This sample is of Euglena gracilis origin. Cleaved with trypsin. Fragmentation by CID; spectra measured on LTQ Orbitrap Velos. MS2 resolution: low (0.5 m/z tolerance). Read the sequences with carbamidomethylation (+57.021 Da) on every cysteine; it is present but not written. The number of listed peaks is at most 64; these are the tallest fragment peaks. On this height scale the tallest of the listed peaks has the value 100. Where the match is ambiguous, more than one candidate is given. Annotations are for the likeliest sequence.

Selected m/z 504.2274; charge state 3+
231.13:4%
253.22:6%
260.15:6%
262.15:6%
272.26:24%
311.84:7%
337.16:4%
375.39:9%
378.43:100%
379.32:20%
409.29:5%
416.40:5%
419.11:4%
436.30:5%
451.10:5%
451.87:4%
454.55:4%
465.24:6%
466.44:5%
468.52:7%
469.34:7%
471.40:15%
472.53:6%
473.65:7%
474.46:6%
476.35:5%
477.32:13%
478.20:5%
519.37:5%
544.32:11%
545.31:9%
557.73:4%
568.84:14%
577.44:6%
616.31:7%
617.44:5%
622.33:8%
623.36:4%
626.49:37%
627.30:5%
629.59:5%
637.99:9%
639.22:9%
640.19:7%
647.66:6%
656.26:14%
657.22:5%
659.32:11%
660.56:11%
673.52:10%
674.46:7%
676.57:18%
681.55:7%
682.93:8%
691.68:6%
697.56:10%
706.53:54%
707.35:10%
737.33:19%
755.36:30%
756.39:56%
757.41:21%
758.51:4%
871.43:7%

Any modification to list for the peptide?
None to report.

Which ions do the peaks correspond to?
y4+ = 544.32, y5+ = 659.32, y6+ = 756.39, y7+ = 871.43, y7++ = 436.30, y9++ = 568.84, y10++ = 626.49, y11++ = 706.53, y11+++ = 471.40, b2+ = 260.15, b6+ = 755.36, b6++ = 378.43, b9++ = 557.73, b10++ = 639.22, b11++ = 682.93, y11-H2O++ = 697.56, b5-H2O+ = 622.33, b6-H2O+ = 737.33, y6+ iso1 = 757.41

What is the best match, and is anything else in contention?
VCDKHDPDFYSK 99%

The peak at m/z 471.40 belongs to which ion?
Peak m/z 471.40 -> y11+++: the last 11 residues (CDKHDPDFYSK), charge 3+.

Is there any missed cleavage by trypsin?
Number missed: 1, directly after K4.